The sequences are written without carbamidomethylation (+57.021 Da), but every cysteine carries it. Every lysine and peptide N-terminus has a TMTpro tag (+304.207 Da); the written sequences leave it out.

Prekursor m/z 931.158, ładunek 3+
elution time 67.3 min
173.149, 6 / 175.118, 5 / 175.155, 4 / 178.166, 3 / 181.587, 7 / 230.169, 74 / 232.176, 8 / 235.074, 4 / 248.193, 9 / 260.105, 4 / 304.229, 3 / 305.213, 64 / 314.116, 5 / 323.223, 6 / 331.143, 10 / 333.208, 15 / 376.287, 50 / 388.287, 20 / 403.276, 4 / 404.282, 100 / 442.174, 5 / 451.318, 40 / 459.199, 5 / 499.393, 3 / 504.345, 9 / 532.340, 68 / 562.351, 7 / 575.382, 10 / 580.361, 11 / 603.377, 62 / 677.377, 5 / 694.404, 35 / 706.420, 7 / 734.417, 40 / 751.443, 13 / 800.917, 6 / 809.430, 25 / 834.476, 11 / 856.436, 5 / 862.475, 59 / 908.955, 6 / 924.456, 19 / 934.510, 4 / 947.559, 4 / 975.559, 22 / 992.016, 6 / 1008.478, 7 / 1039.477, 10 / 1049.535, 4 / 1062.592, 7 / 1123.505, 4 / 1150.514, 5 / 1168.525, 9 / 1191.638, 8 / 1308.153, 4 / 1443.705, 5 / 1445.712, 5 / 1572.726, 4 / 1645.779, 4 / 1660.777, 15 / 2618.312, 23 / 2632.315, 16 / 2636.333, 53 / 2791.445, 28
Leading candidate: VQAMQISEKEDDDNEK
Confidence: 0.99
Close rivals: none in contention
Modifications: only the fixed ones
Molecular formula: C99[13C]21H198N24[15N]6O42S
Bonds covered: 15 of 15
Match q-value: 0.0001
From protein: Protein CDV3 (Cdv3, Q4VAA2)
Fragment matches: int. MQ 260.105, intact tag 305.213, int. QAM 331.143, a1 376.287, b1 404.282, y1 451.318, int. QAMQ 459.199, a2 504.345, b2 532.340, y2-H2O 562.351, a3 575.382, y2 580.361, b3 603.377, y3-NH3 677.377, y3 694.404, a4 706.420, b4 734.417, y8++ 800.917, y4 809.430, a5 834.476, y9-H2O++ 856.436, b5 862.475, y10++ 908.955, y5 924.456, b11++ 934.510, a6 947.559, b6 975.559, b12++ 992.016, y6 1039.477, b13++ 1049.535, b7 1062.592, y7-H2O 1150.514, y7 1168.525, b8 1191.638, precursor 2791.445

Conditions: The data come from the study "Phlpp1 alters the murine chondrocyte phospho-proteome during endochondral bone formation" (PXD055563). The analysed material came from Mus musculus. Sample details: material: chondrocytes; extract: total protein (unenriched); fraction: 12. Protease used: trypsin. Instrument of acquisition: Orbitrap Fusion Lumos.